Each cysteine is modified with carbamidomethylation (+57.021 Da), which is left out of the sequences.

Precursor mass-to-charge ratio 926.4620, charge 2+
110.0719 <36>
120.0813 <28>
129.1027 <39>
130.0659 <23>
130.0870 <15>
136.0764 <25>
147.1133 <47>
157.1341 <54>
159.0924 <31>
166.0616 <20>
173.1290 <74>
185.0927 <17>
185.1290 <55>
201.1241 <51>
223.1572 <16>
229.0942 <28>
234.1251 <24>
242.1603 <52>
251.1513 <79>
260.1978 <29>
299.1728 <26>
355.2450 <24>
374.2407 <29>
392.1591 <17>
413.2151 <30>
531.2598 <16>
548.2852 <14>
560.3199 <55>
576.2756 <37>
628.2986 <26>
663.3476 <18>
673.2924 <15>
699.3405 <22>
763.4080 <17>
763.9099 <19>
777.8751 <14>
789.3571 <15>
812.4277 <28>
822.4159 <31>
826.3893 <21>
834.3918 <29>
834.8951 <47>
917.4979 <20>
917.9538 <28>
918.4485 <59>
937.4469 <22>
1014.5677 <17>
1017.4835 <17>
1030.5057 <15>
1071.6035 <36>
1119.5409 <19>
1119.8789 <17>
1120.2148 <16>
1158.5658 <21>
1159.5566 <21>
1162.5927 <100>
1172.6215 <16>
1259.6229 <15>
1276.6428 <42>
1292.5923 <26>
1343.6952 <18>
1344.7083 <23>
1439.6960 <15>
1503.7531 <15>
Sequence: AINNYNPKDFDWNLK (0.99)
Modifications: none
Formula: C85H122N22O25
Theoretical neutral mass: 1850.8951 Da
Precursor mass error: +7.7 ppm
Protein match: YTH domain-containing family protein 3 (YTHDF3, Q7Z739)
Protein's organism: Homo sapiens
Neutral mass: 1850.909 Da
Residues the ladder does not order: A1-I2, P7-K8, F10-D11
Interpreted peaks:
| m/z | ion |
|---|---|
| 120.0813 | imm(F) |
| 129.1027 | y_1-H2O+ |
| 130.0870 | y_1-NH3+ |
| 136.0764 | imm(Y) |
| 147.1133 | y_1+ |
| 157.1341 | a_2+ |
| 159.0924 | imm(W) |
| 185.1290 | b_2+ |
| 229.0942 | internal NN |
| 260.1978 | y_2+ |
| 299.1728 | b_3+ |
| 374.2407 | y_3+ |
| 392.1591 | internal NNY |
| 413.2151 | b_4+ |
| 548.2852 | a_5+ |
| 560.3199 | y_4+ |
| 576.2756 | b_5+ |
| 673.2924 | b_6-NH3+ |
| 789.3571 | internal PKDFDW |
| 822.4159 | y_6+ |
| 834.3918 | y_13++ |
| 834.8951 | y_13++ 13C |
| 937.4469 | y_7+ |
| 1030.5057 | b_9+ |
| 1159.5566 | b_10-H2O+ |
| 1162.5927 | y_9+ |
| 1276.6428 | y_10+ |
| 1292.5923 | b_11+ |
| 1439.6960 | y_11+ |

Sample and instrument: Origin (species): Homo sapiens. Recorded for this sample: extract: whole proteome; method: triplex SILAC (light/medium/heavy), basic reversed-phase fractionation, Q Exactive; silac mix: light DMSO, medium lenalidomide 1 uM, heavy lenalidomide 10 uM; fraction: 13. The digestion used trypsin. The data were collected using HCD fragmentation.